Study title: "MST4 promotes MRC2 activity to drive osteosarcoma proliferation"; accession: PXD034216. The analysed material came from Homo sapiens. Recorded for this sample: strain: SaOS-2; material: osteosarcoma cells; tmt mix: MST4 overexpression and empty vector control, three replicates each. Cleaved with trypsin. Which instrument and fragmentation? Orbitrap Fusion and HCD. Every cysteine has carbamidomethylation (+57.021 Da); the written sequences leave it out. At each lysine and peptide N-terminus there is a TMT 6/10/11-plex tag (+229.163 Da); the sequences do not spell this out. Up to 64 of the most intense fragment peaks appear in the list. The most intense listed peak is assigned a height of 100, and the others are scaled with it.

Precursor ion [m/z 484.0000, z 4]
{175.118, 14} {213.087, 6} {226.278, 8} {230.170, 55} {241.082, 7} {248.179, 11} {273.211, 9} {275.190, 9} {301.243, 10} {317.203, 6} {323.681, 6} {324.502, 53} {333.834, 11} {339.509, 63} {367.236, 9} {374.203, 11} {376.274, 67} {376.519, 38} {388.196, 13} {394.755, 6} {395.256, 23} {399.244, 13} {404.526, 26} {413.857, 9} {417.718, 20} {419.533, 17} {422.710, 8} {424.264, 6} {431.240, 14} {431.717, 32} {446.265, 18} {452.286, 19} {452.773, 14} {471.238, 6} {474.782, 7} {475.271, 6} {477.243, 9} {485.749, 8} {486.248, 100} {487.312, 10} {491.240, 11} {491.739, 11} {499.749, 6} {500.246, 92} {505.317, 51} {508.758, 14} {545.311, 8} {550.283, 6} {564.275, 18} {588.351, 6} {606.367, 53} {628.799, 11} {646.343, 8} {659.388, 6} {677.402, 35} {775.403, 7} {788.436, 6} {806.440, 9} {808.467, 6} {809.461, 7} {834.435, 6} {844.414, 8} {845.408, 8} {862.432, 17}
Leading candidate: RMEESHQEATEK
How sure: very strong
Mods: only the fixed ones; Monoisotopic mass: 1931.9777 Da; Explained intensity: 52%; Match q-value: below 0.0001; Protein: Non-structural maintenance of chromosomes element 4 homolog A (NSMCE4A, Q9NXX6)
Annotation:
{175.118, 14} [none] {213.087, 6} [none] {226.278, 8} [none] {230.170, 55} [cleaved tag] {241.082, 7} [none] {248.179, 11} [none] {273.211, 9} [none] {275.190, 9} [none] {301.243, 10} [none] {317.203, 6} [none] {323.681, 6} [b3++] {324.502, 53} [none] {333.834, 11} [b6+++] {339.509, 63} [none] {367.236, 9} [none] {374.203, 11} [none] {376.274, 67} [y1] {376.519, 38} [b7+++] {388.196, 13} [b4++] {394.755, 6} [none] {395.256, 23} [none] {399.244, 13} [none] {404.526, 26} [none] {413.857, 9} [none] {417.718, 20} [none] {419.533, 17} [b8+++] {422.710, 8} [b5-H2O++] {424.264, 6} [none] {431.240, 14} [none] {431.717, 32} [b5++] {446.265, 18} [none] {452.286, 19} [none] {452.773, 14} [none] {471.238, 6} [none] {474.782, 7} [none] {475.271, 6} [none] {477.243, 9} [none] {485.749, 8} [none] {486.248, 100} [none] {487.312, 10} [y2-H2O] {491.240, 11} [b6-H2O++] {491.739, 11} [b6-NH3++] {499.749, 6} [none] {500.246, 92} [b6++] {505.317, 51} [y2] {508.758, 14} [none] {545.311, 8} [none] {550.283, 6} [none] {564.275, 18} [b7++] {588.351, 6} [y3-H2O] {606.367, 53} [y3] {628.799, 11} [b8++] {646.343, 8} [b3] {659.388, 6} [y4-H2O] {677.402, 35} [y4] {775.403, 7} [b4] {788.436, 6} [y5-H2O] {806.440, 9} [y5] {808.467, 6} [none] {809.461, 7} [none] {834.435, 6} [a5] {844.414, 8} [b5-H2O] {845.408, 8} [b5-NH3] {862.432, 17} [b5]